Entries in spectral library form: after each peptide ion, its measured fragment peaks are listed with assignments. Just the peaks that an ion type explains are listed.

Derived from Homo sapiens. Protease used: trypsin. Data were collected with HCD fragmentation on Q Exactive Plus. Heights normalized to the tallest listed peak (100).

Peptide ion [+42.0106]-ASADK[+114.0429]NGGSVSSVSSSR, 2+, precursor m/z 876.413
175.119: 10 (y1)
183.077: 9 (b2-18)
201.087: 14 (b2)
244.129: 4 (a3)
254.112: 16 (b3-18)
262.151: 9 (y2)
272.125: 6 (b3)
274.104: 13 (int(SAD))
349.182: 16 (y3)
358.174: 12 (int(DK[+114.0429]))
429.208: 10 (int(ADK[+114.0429]))
436.216: 50 (y4)
472.217: 5 (int(DK[+114.0429]N))
516.240: 17 (int(SADK[+114.0429]))
535.285: 13 (y5)
622.317: 23 (y6)
629.292: 6 (b5)
683.339: 10 (y13^2)
709.347: 57 (y7)
732.342: 6 (y14-17^2)
740.854: 7 (y14^2)
808.416: 27 (y8)
810.878: 7 (y16-18^2)
811.382: 10 (y16-17^2)
867.407: 4 (precursor-18^2)
867.901: 5 (precursor-17^2)
895.451: 26 (y9)
952.471: 33 (y10)
991.479: 5 (y11-18)
1009.492: 100 (y11)
1105.520: 6 (y12-18)
1106.512: 10 (y12-17)
1123.537: 97 (y12)
1480.703: 13 (y14)
Probability correct: 99%

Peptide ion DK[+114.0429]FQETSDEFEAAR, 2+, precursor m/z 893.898
175.120: 13 (y1)
246.156: 9 (y2)
258.109: 7 (int(QE))
276.135: 8 (int(FQ))
317.194: 17 (y3)
330.178: 9 (a2)
340.163: 7 (b2-18)
341.147: 8 (b2-17)
358.174: 31 (b2)
390.217: 8 (int(K[+114.0429]F))
446.235: 10 (y4)
487.230: 8 (b3-18)
488.220: 4 (b3-17)
505.241: 38 (b3)
593.306: 14 (y5)
616.273: 8 (b4-17)
633.295: 7 (b4)
722.349: 21 (y6)
745.318: 5 (b5-17)
762.341: 6 (b5)
836.383: 4 (y13^2)
837.375: 23 (y7)
884.891: 4 (precursor-18^2)
885.393: 6 (precursor-17^2)
924.406: 40 (y8)
1025.455: 73 (y9)
1136.491: 13 (y10-18)
1154.496: 75 (y10)
1264.551: 10 (y11-18)
1265.533: 26 (y11-17)
1282.555: 71 (y11)
1411.621: 6 (y12-18)
1412.600: 9 (y12-17)
1429.627: 100 (y12)
Probability correct: 99%